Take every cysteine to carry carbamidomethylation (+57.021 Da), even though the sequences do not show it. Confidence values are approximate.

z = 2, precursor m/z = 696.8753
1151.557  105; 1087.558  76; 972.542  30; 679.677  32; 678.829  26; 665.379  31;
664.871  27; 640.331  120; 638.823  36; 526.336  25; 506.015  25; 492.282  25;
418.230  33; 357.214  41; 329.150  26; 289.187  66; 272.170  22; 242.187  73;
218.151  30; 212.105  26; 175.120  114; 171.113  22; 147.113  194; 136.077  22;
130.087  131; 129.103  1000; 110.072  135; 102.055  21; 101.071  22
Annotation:
147.11	y1 +K
218.15	y2 +A
289.19	y3 +A
418.23	y4 +E
1151.56	y11
640.33	y12++ +K
242.19	b2 +LK
357.21	b3 +D
129.10	y1-H2O
130.09	y1-NH3
972.54	y10-CH4SO
1087.56	y11-CH4SO
664.87	precursor-CH4SO++
102.06	E immonium
Leading candidate: LKDGSTM[Oxidation]LIEAAK
Confidence in the match: very strong, 99%
PTMs: oxidation on M7 | Cleavages seen: 7 of 12 | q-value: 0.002 | Residues whose order the peaks leave open: G4-I9

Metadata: Biological source: Homo sapiens. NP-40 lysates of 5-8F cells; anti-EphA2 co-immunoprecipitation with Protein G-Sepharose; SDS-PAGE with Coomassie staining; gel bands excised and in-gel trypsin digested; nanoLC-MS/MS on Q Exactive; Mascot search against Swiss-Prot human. Sample conditions: strain: 5-8F nasopharyngeal carcinoma cell line; material: cell lysate; health: nasopharyngeal carcinoma; extract: anti-EphA2 co-immunoprecipitate, SDS-PAGE in-gel tryptic digest. The proteins had been digested by trypsin. Instrument used: Q Exactive. Fragmentation used: HCD.